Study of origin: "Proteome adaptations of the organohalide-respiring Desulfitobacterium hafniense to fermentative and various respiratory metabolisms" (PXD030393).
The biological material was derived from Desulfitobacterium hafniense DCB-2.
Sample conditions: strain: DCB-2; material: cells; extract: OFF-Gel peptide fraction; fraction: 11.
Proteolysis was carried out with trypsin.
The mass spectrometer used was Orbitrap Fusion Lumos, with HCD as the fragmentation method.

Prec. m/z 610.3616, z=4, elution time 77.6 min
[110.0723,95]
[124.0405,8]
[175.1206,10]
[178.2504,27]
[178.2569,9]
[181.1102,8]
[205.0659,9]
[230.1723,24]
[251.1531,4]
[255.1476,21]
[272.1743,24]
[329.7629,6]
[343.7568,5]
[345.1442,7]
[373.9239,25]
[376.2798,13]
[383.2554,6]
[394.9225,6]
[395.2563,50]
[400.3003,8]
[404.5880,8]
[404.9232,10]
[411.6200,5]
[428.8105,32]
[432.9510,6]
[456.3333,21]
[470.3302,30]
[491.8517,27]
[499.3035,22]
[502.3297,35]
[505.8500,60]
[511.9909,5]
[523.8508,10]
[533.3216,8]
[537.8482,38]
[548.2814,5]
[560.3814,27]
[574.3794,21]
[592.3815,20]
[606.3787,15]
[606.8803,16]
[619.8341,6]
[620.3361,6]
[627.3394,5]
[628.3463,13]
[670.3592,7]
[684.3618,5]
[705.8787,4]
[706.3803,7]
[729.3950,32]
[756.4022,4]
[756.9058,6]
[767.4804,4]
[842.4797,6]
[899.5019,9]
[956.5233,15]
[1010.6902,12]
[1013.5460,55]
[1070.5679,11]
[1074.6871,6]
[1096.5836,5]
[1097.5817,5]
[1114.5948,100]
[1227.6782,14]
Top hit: (tmt)-K(tmt)VLGM(ox)AHITGGGLTENIPR 0.99
PTMs: a TMT 6/10/11-plex tag on the N-terminus, a TMT 6/10/11-plex tag on K1 and oxidation on M5 | Theoretical neutral mass: 2437.3881 Da | Mass error: +12.0 ppm | Cleavages seen: 16 of 18 | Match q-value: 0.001 | Protein match: Phosphoribosylformylglycinamidine cyclo-ligase (purM, B8FP03) | Protein positions: 237-255 | Organism: Desulfitobacterium hafniense | Measured neutral mass: 2437.417 Da
Annotation: y11 at 1114.5948, immonium H at 110.0723, y10 at 1013.5460, b6²⁺ at 537.8482, b5²⁺ at 502.3297, y6 at 729.3950, b4²⁺ at 428.8105, tag ion at 230.1723, y2 at 272.1743, y4 at 499.3035, y2-NH3 at 255.1476, b7²⁺ 13C at 606.8803, y9 at 956.5233, b7²⁺ at 606.3787, y12 at 1227.6782, y5 at 628.3463, b6-CH4SO at 1010.6902, b7³⁺ 13C at 404.9232, y1 at 175.1206, internal GM(ox) at 205.0659, y8 at 899.5019, b7³⁺ at 404.5880, b3²⁺ at 400.3003, internal TEN at 345.1442, y7 at 842.4797, b6 at 1074.6871, y11-NH3 at 1097.5817, y11-H2O at 1096.5836, b2²⁺ at 343.7568, internal HI at 251.1531